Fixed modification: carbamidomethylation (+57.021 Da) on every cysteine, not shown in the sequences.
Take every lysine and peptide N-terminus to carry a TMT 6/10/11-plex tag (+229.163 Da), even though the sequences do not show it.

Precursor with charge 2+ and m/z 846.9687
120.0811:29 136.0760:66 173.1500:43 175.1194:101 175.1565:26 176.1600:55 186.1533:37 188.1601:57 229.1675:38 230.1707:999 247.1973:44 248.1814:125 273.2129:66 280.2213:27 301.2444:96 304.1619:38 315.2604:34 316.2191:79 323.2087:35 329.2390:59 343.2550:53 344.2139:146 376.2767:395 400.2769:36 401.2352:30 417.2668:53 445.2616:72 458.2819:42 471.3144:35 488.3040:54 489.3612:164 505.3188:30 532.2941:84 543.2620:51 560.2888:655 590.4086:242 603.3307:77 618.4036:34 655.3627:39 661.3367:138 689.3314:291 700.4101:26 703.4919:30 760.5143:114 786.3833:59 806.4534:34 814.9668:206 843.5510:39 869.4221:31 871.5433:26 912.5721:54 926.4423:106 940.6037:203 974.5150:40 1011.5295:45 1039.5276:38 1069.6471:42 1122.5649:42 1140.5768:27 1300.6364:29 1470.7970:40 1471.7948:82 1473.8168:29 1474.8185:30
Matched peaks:
230.17 → cleaved tag
560.29 → b3+
376.28 → y1+
689.33 → b4+
590.41 → y3+
814.97 → prec-CH4SO++
940.60 → y7-CH4SO+
489.36 → y2+
344.21 → b1+
661.34 → a4+
760.51 → y5+
926.44 → b7-CH4SO+
532.29 → a3+
316.22 → a1+
445.26 → b2+
786.38 → b5+
417.27 → a2+
543.26 → b3-NH3+
1069.65 → y8-CH4SO+
843.55 → y6-CH4SO+
1039.53 → b8-CH4SO+
869.42 → b6-CH4SO+
703.49 → y4+
1300.64 → b10-NH3+
1140.58 → b9-CH4SO+
Proposed sequence: NTDEPM(+15.99)GITLK (confidence 0.99)
Chemical formula: C67[13C]8H127N15[15N]2O24S | Calculated mass: 1691.9170 Da | Precursor error: +3.5 ppm | Explained intensity: 70% | Bond coverage: 10 of 10 | Species: Mus musculus | Residues whose order the peaks leave open: none

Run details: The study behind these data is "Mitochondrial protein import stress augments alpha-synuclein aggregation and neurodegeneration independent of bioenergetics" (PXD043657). The material is from Mus musculus. Digested with trypsin. The spectra were recorded on Orbitrap Fusion Lumos.